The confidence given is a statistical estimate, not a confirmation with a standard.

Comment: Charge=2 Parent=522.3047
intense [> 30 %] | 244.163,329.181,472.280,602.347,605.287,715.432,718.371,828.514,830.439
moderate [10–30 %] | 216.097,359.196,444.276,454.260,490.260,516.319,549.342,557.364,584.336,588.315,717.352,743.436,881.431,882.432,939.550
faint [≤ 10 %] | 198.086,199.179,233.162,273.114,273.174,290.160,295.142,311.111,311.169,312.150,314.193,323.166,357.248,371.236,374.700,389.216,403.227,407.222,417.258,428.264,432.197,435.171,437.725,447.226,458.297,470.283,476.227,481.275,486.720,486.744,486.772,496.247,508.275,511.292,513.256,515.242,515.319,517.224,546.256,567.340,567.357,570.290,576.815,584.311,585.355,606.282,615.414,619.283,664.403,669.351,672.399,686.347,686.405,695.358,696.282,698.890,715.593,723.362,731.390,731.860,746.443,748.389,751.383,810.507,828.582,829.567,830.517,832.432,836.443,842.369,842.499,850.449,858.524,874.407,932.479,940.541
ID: SQLLSGTLPK
Confidence: 50%
Next best: SQILSGTLPK, probability 50%
Neutral mass: 1042.595 Da
Fragment annotation for the first candidate: 828.514 = y8, 715.432 = y7, 602.347 = y6, 329.181 = b3, 244.163 = y2, 216.097 = b2, 939.550 = y9-NH3, 584.336 = y6-H2O, 810.507 = y8-H2O, 312.150 = b3-NH3, 198.086 = b2-H2O, 357.248 = y3, 515.319 = y5, 470.283 = y9-NH3++, 458.297 = y4, 669.351 = b7-H2O, 311.169 = b3-H2O
Probable co-eluting peptide: YYLDSLDR [z=2] - 403.227 = y3, 490.260 = y4, 605.287 = y5, 718.371 = y6, 881.431 = y7

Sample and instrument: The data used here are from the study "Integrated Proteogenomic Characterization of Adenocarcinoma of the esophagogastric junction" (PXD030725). organism=Homo sapiens. The sample: material: esophagogastric junction tissue. enzyme=trypsin. MS/MS acquired on autoflex.